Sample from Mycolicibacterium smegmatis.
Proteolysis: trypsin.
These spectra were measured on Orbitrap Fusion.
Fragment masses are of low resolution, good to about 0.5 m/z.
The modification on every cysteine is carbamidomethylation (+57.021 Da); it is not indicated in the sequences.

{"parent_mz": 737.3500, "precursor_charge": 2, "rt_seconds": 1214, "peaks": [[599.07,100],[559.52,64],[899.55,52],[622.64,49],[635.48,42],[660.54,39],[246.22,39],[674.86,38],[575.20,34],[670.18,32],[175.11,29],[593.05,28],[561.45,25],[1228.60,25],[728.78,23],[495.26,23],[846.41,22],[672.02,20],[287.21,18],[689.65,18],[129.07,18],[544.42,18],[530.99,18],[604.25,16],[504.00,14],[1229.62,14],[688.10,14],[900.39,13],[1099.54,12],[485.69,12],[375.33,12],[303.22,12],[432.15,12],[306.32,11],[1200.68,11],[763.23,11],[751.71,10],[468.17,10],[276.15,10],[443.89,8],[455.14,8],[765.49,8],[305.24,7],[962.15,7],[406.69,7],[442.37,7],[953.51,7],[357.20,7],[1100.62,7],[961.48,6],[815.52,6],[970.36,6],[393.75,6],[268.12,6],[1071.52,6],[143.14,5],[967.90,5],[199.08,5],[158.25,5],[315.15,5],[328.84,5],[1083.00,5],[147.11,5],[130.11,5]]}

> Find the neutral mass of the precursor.
Using (m/z − 1.00728) × 2, the mass is 1472.685 Da.

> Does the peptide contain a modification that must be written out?
No reportable modification.

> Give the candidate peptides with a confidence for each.
VQERDGVDAEEAR (firm, 99%)

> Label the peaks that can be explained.
y10^2+ at 559.52, b8 at 899.55, y2 at 246.22, y5 at 575.20, y1 at 175.11, b11 at 1228.60, b4-18 at 495.26, y8 at 846.41, y4 at 504.00, b11 isotope at 1229.62, y12^2+ at 688.10, b8 isotope at 900.39, b10 at 1099.54, y3 at 375.33, b9-17 at 953.51, y9 at 961.48, b9 at 970.36, a10 at 1071.52, y1-17 at 158.25

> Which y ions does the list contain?
y1, y2, y3, y4, y5, y8, y9, y10 and y12.

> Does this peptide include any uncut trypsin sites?
After R4; 1 in total.

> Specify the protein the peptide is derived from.
Short-chain dehydrogenase/reductase SDR (MSMEI_4026, I7GCW9), residues 197 to 209.

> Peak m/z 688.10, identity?
At m/z 688.10 the ion is y12^2+, which denotes the last 12 residues (QERDGVDAEEAR), charge 2+.